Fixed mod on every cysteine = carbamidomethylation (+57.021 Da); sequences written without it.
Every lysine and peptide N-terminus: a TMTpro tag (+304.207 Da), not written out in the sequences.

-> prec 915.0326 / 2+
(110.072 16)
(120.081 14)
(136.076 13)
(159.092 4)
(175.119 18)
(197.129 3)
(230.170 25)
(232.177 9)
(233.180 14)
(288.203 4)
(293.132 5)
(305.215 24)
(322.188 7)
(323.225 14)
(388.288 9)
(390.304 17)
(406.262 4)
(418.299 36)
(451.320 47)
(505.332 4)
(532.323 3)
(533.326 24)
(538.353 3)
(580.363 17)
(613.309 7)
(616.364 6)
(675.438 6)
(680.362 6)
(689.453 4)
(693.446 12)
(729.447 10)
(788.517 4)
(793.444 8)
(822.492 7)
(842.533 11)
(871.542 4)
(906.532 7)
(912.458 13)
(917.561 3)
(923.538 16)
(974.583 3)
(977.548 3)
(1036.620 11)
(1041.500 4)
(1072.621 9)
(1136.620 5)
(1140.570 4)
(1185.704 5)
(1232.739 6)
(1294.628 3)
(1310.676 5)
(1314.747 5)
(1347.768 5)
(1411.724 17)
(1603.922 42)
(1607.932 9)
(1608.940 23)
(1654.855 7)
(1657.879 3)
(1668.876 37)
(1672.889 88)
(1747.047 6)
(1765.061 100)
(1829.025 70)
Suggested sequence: LDM(ox)ILTELEK [99%]
PTMs: oxidation on M3; Molecular formula: C69[13C]14H143N13[15N]4O25S; Explained intensity: 33%; Cleavages seen: 9 of 9; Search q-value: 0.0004; Species: Python bivittatus; Measured neutral mass: 1828.051 Da
Peaks accounted for: [(451.32, "y1"), (580.36, "y2"), (693.45, "y3"), (822.49, "y4"), (923.54, "y5"), (1036.62, "y6"), (418.30, "b1"), (533.33, "b2"), (680.36, "b3"), (793.44, "b4"), (906.53, "b5"), (1136.62, "b7"), (675.44, "y3-H2O"), (1232.74, "y8-CH4SO"), (1347.77, "y9-CH4SO"), (616.36, "b3-CH4SO"), (729.45, "b4-CH4SO"), (842.53, "b5-CH4SO"), (1072.62, "b7-CH4SO"), (1185.70, "b8-CH4SO"), (1314.75, "b9-CH4SO"), (390.30, "a1"), (505.33, "a2"), (305.22, "whole tag")]

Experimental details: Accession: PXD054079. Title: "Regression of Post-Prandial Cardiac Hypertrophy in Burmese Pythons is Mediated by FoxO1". Species: Python bivittatus. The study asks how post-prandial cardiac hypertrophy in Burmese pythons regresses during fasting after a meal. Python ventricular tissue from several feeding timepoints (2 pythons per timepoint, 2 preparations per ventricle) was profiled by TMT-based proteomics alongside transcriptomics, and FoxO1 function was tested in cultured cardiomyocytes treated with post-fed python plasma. Experimental condition: material: heart ventricle tissue; mixed: pooled feeding timepoints (TMT multiplex). The proteins underwent trypsin digestion. For these measurements the instrument was Q Exactive HF-X. Fragment m/z values are singly charged equivalents where a charge could be assigned, and as recorded otherwise.